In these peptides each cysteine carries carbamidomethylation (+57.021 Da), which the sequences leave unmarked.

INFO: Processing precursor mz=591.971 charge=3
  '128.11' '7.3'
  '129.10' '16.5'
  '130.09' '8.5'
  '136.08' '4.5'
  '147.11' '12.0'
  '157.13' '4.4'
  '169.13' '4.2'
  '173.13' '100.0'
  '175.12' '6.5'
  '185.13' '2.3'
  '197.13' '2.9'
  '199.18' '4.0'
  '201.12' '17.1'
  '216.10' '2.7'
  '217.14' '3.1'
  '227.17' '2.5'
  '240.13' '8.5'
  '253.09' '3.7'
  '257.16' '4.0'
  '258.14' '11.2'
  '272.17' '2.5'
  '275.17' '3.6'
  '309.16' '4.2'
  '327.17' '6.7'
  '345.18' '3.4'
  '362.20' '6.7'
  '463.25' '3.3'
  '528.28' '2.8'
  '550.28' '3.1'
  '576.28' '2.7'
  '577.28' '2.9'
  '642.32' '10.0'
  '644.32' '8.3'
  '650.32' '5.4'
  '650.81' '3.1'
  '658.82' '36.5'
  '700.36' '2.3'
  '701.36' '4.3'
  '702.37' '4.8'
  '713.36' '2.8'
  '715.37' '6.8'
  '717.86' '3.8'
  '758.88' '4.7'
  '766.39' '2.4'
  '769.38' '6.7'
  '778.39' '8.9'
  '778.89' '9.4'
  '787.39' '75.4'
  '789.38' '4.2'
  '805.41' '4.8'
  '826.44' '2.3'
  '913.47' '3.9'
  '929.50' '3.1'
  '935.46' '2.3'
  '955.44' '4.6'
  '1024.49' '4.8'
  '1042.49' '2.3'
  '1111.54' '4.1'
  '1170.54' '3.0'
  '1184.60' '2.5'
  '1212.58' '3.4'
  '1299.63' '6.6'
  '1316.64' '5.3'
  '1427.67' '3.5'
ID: SIGSLPEREPSASTSQK (confidence 99%)
PTMs: none
Chemical formula: C73H124N22O29
Matched intensity: 71%
Cleavages seen: 10 of 16
Observed mass: 1772.891 Da
Peak assignments:
  '128.11' '7.3' ?
  '129.10' '16.5' y1-H2O
  '130.09' '8.5' y1-NH3
  '136.08' '4.5' ?
  '147.11' '12.0' y1
  '157.13' '4.4' ?
  '169.13' '4.2' ?
  '173.13' '100.0' a2
  '175.12' '6.5' ?
  '185.13' '2.3' ?
  '197.13' '2.9' ?
  '199.18' '4.0' ?
  '201.12' '17.1' b2
  '216.10' '2.7' internal-SQ
  '217.14' '3.1' ?
  '227.17' '2.5' ?
  '240.13' '8.5' b3-H2O
  '253.09' '3.7' ?
  '257.16' '4.0' y2-H2O
  '258.14' '11.2' b3
  '272.17' '2.5' ?
  '275.17' '3.6' y2
  '309.16' '4.2' ?
  '327.17' '6.7' b4-H2O
  '345.18' '3.4' b4
  '362.20' '6.7' y3
  '463.25' '3.3' y4
  '528.28' '2.8' ?
  '550.28' '3.1' y5
  '576.28' '2.7' ?
  '577.28' '2.9' ?
  '642.32' '10.0' ?
  '644.32' '8.3' ?
  '650.32' '5.4' y12-NH3^2+
  '650.81' '3.1' ?
  '658.82' '36.5' y12^2+
  '700.36' '2.3' ?
  '701.36' '4.3' ?
  '702.37' '4.8' ?
  '713.36' '2.8' ?
  '715.37' '6.8' y13^2+
  '717.86' '3.8' ?
  '758.88' '4.7' y14^2+
  '766.39' '2.4' ?
  '769.38' '6.7' ?
  '778.39' '8.9' y15-H2O^2+
  '778.89' '9.4' y15-NH3^2+
  '787.39' '75.4' y15^2+
  '789.38' '4.2' ?
  '805.41' '4.8' y8
  '826.44' '2.3' ?
  '913.47' '3.9' ?
  '929.50' '3.1' ?
  '935.46' '2.3' ?
  '955.44' '4.6' ?
  '1024.49' '4.8' ?
  '1042.49' '2.3' ?
  '1111.54' '4.1' ?
  '1170.54' '3.0' ?
  '1184.60' '2.5' ?
  '1212.58' '3.4' ?
  '1299.63' '6.6' y12-NH3
  '1316.64' '5.3' y12
  '1427.67' '3.5' ?

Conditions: Species sampled: Mus musculus. Experimental condition: material: whole brain; genotype: wild type (Grb2 fl/fl control). Digestion protease: trypsin. Peptides were fragmented with HCD and the spectra were recorded on Q Exactive Plus.